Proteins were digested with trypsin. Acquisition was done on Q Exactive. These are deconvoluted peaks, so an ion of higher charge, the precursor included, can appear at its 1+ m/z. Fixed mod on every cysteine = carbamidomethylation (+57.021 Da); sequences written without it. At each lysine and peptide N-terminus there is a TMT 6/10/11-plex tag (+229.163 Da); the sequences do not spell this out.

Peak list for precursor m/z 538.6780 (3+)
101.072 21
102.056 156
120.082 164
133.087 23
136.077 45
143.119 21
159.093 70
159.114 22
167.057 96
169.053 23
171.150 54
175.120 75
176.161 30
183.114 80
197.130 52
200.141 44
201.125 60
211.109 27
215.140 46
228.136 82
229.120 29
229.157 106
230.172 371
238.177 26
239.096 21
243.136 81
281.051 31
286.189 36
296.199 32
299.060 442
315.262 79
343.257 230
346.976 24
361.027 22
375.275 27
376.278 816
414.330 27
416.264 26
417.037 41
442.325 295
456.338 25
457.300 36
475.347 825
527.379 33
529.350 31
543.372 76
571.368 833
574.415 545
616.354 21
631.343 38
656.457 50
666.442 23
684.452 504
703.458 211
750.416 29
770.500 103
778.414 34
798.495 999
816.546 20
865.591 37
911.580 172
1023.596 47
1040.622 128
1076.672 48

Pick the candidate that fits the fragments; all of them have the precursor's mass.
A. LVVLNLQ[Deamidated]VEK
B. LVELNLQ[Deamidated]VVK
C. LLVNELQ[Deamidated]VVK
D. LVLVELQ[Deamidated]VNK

The answer is B.

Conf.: secure
Explained peaks: 102.056: imm. E; 200.141: internal LN-CO; 201.125: internal VE-CO; 211.109: internal VE-H2O; 215.140: internal EL-CO; 228.136: internal LN; 229.120: internal VE; 230.172: cleaved tag; 238.177: y2 2+; 243.136: internal EL; 315.262: a1; 343.257: b1; 376.278: y1; 414.330: a2; 442.325: b2; 475.347: y2; 543.372: a3; 571.368: b3; 574.415: y3; 656.457: a4; 666.442: b4-H2O; 684.452: b4; 703.458: y4; 770.500: a5; 798.495: b5; 816.546: y5; 911.580: b6; 1023.596: b7-NH3; 1040.622: b7